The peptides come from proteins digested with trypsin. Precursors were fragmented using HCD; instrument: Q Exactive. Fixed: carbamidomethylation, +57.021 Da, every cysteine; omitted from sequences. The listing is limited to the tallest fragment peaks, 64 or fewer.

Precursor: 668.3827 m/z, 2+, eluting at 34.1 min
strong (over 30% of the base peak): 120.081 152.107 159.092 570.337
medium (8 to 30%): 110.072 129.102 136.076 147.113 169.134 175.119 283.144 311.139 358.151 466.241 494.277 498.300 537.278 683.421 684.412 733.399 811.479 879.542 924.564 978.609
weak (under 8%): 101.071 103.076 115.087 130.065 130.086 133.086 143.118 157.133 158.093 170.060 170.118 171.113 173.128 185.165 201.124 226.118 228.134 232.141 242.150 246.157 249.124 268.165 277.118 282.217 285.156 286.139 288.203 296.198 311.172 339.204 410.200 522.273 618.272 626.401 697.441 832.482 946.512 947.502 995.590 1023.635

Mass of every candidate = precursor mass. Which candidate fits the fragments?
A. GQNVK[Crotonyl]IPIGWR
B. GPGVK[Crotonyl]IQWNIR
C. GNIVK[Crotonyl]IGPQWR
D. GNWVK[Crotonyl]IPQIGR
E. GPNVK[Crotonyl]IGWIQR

D, peptide GNWVK[Crotonyl]IPQIGR.

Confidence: 99%
Ion assignments: imm Q at 101.07, y1-17 at 158.09, imm W at 159.09, y1 at 175.12, y2 at 232.14, internal-IPQ at 339.20, b3 at 358.15, y5 at 570.34, y6 at 683.42, y7 at 879.54, y8 at 978.61